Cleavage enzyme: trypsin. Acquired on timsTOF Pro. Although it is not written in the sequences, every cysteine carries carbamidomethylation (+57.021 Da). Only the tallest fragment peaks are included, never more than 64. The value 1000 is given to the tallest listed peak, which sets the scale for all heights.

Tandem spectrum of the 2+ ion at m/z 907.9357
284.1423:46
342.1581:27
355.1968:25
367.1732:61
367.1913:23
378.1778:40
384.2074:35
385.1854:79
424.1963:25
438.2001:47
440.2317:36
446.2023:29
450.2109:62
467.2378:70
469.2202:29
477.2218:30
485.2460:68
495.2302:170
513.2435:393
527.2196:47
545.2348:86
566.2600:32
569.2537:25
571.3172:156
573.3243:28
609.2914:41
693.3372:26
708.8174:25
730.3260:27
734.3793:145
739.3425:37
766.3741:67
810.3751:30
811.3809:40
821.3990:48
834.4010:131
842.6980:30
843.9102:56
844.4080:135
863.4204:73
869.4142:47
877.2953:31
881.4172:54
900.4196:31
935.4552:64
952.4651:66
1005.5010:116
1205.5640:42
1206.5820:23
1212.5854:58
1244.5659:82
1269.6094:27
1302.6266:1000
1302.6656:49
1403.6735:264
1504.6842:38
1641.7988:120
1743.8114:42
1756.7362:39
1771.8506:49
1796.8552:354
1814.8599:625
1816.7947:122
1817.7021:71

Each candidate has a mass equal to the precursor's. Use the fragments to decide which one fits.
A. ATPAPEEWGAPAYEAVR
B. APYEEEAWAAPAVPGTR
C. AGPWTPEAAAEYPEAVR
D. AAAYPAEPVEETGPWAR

Which one? C, AGPWTPEAAAEYPEAVR.

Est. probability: 0.99
Fragment assignments: 1302.6266 = y12 | 1814.8599 = precursor | 513.2435 = b5 | 1403.6735 = y13 | 495.2302 = b5-18 | 571.3172 = y5 | 734.3793 = y6 | 1005.5010 = y9 | 1244.5659 = b12 | 385.1854 = int. PWT | 863.4204 = y7 | 485.2460 = a5 | 952.4651 = b10 | 367.1732 = int. PWT-18 | 843.9102 = y15^2+ | 881.4172 = b9 | 1743.8114 = y16 | 1205.5640 = y11 | 739.3425 = b7 | 810.3751 = b8 | 693.3372 = y13-18^2+ | 569.2537 = int. PEAAAE
Likely interfering peptide: DGPGFAGPYSVSLQGM[+15.9949]SK [z=2] - 438.2001 = y4 | 545.2348 = b6 | 566.2600 = y5 | 766.3741 = y7 | 1212.5854 = y11 | 1269.6094 = y12